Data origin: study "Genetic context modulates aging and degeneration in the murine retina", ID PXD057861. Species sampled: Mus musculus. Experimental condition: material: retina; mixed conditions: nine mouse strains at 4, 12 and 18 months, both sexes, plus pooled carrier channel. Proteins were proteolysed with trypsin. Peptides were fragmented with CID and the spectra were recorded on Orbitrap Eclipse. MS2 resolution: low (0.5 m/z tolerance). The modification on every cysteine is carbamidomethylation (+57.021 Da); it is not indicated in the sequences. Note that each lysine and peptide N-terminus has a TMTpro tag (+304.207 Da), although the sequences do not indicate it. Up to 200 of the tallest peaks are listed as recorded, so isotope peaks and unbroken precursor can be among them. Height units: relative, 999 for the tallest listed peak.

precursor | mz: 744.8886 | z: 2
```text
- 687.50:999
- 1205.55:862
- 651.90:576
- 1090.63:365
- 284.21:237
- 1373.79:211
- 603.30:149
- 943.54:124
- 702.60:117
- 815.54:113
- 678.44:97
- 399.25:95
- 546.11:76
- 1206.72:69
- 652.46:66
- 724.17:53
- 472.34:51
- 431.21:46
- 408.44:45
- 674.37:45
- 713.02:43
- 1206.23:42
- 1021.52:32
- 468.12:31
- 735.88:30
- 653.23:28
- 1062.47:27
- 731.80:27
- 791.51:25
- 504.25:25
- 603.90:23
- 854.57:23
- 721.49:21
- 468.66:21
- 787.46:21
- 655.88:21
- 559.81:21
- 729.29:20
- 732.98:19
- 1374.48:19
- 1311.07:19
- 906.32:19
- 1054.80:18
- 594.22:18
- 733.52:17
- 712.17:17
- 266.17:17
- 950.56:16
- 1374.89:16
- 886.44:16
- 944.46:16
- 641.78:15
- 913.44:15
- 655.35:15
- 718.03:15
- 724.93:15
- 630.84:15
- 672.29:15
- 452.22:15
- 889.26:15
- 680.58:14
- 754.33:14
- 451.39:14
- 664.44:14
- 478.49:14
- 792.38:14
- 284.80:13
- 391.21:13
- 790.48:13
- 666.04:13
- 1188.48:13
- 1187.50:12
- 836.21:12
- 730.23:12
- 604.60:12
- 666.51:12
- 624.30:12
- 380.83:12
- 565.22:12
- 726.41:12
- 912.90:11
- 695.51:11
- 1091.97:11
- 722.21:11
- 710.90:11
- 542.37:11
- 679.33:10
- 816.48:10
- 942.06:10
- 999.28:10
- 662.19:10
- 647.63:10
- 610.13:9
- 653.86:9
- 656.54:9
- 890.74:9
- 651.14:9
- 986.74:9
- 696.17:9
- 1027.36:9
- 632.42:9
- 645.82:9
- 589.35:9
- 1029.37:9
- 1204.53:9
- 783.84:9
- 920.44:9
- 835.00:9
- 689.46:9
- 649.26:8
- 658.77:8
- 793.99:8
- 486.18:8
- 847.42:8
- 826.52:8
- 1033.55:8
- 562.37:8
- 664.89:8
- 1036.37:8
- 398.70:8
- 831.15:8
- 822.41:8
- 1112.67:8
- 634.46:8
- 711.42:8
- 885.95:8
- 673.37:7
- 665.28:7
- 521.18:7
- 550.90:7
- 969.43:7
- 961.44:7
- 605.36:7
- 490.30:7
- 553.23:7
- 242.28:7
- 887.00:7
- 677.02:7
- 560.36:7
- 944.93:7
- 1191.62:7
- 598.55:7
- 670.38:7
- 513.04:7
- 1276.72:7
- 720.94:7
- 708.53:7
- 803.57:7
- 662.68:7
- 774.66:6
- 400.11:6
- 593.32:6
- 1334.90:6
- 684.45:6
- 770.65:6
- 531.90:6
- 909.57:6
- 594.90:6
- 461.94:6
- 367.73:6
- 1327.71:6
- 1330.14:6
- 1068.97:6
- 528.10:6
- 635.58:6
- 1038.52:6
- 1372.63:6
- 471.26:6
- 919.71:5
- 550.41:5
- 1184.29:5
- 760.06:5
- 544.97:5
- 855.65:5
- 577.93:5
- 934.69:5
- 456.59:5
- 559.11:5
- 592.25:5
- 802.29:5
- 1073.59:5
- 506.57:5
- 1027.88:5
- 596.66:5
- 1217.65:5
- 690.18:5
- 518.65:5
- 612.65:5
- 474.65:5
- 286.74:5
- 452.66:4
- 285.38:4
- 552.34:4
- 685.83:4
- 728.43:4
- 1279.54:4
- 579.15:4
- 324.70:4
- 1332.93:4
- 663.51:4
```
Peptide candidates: {"YSFLQFDPAP": "very high"}
Mods: only the fixed ones
Chemical formula: C66[13C]7H102N12[15N]2O19
Precursor error: +0.4 ppm
Intensity explained: 35%
Bonds covered: 7 of 9
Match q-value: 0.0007
Observed mass: 1487.763 Da
Cleavage: one end was not made by the enzyme
Peak assignments: 284.21 [y3+]; 399.25 [y4+]; 400.11 [y4+ M+1]; 702.60 [b3+]; 735.88 [prec-H2O++]; 815.54 [b4+]; 816.48 [b4+ M+1]; 943.54 [b5+]; 944.46 [b5+ M+1]; 1021.52 [y9+]; 1090.63 [b6+]; 1205.55 [b7+]; 1373.79 [b9+]